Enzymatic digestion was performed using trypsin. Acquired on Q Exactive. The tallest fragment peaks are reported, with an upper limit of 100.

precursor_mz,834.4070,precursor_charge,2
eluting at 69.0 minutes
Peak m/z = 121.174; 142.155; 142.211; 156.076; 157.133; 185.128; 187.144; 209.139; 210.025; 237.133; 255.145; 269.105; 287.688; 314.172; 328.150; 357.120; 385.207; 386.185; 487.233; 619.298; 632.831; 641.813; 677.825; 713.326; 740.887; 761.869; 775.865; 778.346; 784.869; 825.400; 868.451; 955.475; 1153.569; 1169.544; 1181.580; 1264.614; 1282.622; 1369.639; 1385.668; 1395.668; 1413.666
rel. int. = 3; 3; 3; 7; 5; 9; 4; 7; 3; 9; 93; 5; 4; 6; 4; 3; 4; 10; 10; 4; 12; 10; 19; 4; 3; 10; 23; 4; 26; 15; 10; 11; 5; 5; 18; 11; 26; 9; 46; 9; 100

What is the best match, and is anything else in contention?
IAEAPRTESPETMHV, probability 0.99

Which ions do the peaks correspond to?
1413.666	b13
255.145	y2
1385.668	a13
1282.622	b12
775.865	b14^2+
677.825	y12^2+
1181.580	b11
825.400	prec-H2O^2+
955.475	b9
1264.614	b12-H2O
487.233	y4
641.813	b12^2+
868.451	b8
386.185	y3
185.128	b2
237.133	y2-H2O
1395.668	b13-H2O
314.172	b3
157.133	a2
269.105	internal MH
385.207	b4
713.326	y6
328.150	internal PET